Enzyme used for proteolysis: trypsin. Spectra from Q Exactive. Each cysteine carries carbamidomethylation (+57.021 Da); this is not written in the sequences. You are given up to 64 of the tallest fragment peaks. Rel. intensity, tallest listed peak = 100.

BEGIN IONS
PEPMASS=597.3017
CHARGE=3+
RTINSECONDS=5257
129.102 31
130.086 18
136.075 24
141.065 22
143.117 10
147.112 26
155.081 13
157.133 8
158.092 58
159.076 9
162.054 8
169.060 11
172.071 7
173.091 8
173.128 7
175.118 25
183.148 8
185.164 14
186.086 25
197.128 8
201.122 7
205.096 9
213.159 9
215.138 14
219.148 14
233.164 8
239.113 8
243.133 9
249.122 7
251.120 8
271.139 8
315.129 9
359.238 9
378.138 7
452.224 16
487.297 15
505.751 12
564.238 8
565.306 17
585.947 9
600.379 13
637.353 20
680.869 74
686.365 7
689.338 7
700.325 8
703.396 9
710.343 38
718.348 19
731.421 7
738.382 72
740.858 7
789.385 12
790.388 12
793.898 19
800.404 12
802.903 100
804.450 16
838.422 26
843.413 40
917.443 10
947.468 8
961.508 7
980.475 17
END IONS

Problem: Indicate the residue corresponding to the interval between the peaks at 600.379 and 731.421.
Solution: Subtraction gives 131.042, which matches the residue mass of methionine (M) (131.040).

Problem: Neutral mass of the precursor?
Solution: That works out to 1788.883 Da: (m/z − 1.00728) × 3.

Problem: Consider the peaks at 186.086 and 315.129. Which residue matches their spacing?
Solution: The spacing comes out at 129.043. That corresponds to glutamate (E), residue mass 129.043.

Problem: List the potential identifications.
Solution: {"NAEDSGVRETMLQALR": 0.99}

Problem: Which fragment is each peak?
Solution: 158.092 (a2+), 169.060 (b2-NH3+), 175.118 (y1+), 186.086 (b2+), 315.129 (b3+), 359.238 (y3+), 487.297 (y4+), 600.379 (y5+), 637.353 (y11++), 680.869 (y12++), 731.421 (y6+), 738.382 (y13++), 793.898 (y14-H2O++), 802.903 (y14++), 838.422 (y15++), 961.508 (y8+)